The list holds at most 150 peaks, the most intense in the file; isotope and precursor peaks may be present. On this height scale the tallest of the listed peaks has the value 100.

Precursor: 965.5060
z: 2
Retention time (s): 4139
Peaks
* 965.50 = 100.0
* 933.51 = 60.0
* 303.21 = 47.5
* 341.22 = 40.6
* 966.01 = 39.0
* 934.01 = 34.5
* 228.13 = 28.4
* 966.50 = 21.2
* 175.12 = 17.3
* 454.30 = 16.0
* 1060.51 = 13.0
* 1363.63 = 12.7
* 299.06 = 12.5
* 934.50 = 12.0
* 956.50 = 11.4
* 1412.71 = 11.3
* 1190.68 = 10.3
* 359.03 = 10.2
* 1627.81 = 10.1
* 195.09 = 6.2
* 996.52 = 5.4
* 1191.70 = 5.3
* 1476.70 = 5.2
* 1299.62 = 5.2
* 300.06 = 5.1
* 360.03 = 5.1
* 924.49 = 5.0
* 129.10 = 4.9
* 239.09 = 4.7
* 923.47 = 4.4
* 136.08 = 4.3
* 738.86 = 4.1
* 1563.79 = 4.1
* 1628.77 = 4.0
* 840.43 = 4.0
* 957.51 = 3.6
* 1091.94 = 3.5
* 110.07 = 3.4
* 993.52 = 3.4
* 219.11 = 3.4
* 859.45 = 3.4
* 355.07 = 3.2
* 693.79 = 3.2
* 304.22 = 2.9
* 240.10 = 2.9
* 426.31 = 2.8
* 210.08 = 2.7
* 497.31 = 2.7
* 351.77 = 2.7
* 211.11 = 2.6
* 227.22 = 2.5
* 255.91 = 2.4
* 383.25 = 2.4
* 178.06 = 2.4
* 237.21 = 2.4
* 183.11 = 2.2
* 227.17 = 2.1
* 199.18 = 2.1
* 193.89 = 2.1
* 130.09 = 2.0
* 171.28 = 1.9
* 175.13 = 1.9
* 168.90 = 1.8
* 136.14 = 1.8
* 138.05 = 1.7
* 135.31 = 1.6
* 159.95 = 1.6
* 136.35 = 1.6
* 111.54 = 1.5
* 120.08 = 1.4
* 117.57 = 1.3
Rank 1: LNLIITSDHGM[Oxidation]TTVDKR
Conf.: 0.99
Modifications: oxidation on M11
Matched intensity: 74%
Bond coverage: 8 of 16
Neutral mass: 1928.997 Da
Order taken from the database: L1-N2, T6-D8, G10-D15
Matched peaks: y1 = 175.12, y2 = 303.21, y8 = 923.47, y9 = 1060.51, y12 = 1363.63, y13 = 1476.70, y13^2 = 738.86, b2 = 228.13, b3 = 341.22, b4 = 454.30, b15 = 1627.81, y9-CH4SO = 996.52, y13-CH4SO = 1412.71, b2-NH3 = 211.11, a4 = 426.31, precursor-CH4SO^2 = 933.51, precursor-H2O^2 = 956.50, precursor^2 = 965.50, int. HG = 195.09, int. LI-CO = 199.18, int. LI = 227.17, imm. H = 110.07, y2 isotope = 304.22, precursor-CH4SO^2 isotope = 934.01, precursor-CH4SO^2 2nd isotope = 934.50, precursor^2 isotope = 966.01

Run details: In terms of species, the sample is from Homo sapiens. The peptides result from digestion with trypsin. Fragmentation mode: HCD.